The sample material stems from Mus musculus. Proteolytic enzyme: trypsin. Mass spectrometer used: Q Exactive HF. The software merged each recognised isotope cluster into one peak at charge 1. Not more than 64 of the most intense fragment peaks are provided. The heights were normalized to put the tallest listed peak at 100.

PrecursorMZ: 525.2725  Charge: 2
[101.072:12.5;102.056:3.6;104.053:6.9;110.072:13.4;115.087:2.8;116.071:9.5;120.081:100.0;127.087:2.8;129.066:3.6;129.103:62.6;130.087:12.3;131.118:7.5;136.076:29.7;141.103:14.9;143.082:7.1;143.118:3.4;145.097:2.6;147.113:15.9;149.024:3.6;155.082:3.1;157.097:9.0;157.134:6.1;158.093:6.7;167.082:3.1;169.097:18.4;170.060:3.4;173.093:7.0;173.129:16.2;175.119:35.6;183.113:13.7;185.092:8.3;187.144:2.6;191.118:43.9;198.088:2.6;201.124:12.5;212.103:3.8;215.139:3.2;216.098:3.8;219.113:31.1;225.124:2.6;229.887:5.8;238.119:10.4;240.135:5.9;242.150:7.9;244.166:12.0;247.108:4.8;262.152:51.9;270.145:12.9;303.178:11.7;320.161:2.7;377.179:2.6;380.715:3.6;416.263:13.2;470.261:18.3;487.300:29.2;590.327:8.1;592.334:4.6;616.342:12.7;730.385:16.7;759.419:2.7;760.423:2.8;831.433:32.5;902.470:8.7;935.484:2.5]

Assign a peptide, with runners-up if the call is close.
FATNEAIQR, 0.99

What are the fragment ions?
imm F = 120.081, a2 = 191.118, y1 = 175.119, y7 = 831.433, b2 = 219.113, y4 = 487.300, y6 = 730.385, y3 = 416.263, y5 = 616.342, imm Q = 101.072, y2 = 303.178, y8 = 902.470, int(IQ) = 242.150, int(AT) = 173.093, y1-NH3 = 158.093, int(TN) = 216.098, imm E = 102.056, int(AT-H2O) = 155.082, b3 = 320.161, int(TN-H2O) = 198.088, int(AT-CO) = 145.097

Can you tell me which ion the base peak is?
The peak at m/z 120.081 belongs to imm F, i.e. the immonium ion of phenylalanine.

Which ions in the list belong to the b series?
b2 and b3.